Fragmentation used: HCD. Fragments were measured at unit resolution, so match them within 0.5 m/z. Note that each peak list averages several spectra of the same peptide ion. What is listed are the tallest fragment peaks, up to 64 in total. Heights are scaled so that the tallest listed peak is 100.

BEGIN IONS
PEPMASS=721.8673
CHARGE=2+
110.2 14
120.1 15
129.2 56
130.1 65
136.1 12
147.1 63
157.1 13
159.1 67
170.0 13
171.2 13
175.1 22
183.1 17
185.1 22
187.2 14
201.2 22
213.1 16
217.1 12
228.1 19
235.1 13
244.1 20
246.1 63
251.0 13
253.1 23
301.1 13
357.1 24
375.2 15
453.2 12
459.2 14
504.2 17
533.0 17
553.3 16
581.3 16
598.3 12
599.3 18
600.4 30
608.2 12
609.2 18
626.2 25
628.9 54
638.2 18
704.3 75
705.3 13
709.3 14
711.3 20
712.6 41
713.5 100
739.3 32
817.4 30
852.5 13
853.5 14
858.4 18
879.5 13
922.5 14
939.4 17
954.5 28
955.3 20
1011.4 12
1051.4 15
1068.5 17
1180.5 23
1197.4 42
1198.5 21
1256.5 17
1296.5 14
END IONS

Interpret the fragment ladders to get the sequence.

Precursor at m/z 721.8673 and 2+, hence neutral mass 1441.720 Da.

From the C-terminus, the y series, with water plus one proton (19.018) as its origin:
y1 147.1: +128.1 = K/Q
y2 246.1: +99.0 = V
y3 375.2: +129.1 = E
y4 504.2: +129.0 = E
y6 704.3: +200.1 = possibly A + E, or C + P, or L/I + S, or T + V
y7 817.4: +113.1 = L/I
y8 954.5: +137.1 = H
y? 1256.5: +302.0 = an unassigned stretch
MH+ - last y ion: 186.2 = W

b ladder as read from the N-terminus, with a proton (1.007) as the base:
b2 244.1: +243.1 = possibly D + K/Q, or E + N, or G + W, or R + S
b3 301.1: +57.0 = G
b? 626.2: +325.1 = an unassigned stretch
b? 739.3: +113.1 = L/I
b? 939.4: +200.1 = possibly A + E, or C + P, or L/I + S, or T + V
b? 1068.5: +129.1 = E
b? 1197.4: +128.9 = E
b? 1296.5: +99.1 = V
End of the b ladder to MH+ - H2O: 128.2 = K/Q

Joining the ladders at b 244.1 and y 1256.5: 56.9 = G
Joining the ladders at b 301.1 and y 954.5: 188.1 = possibly G + M, or S + T

That gives WGG<188.1>HL<200.1>EEV(K/Q); these steps do not settle the rest. Any L could be I.

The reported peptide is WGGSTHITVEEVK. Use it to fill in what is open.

- ST: calculated 188.080, observed 188.1
- TV: calculated 200.116, observed 200.1
The whole peptide comes to 1441.720 Da, against 1441.720 measured.

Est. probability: 0.99
Fragment assignments: y6 704.3, y2 246.1, y1 147.1, y12++ 628.9, b11 1197.4, precursor-H2O++ 712.6, b7 739.3, y11++ 600.4, y7 817.4, y8 954.5, b6 626.2, b11 iso1 1198.5, b2 244.1, y8 iso1 955.3, a7 711.3, y2-H2O 228.1, b11++ 599.3, y4 504.2, b10 1068.5, b9 939.4, y12 1256.5, y3 375.2, b12 1296.5, y6 iso1 705.3, b3 301.1, b6-H2O 608.2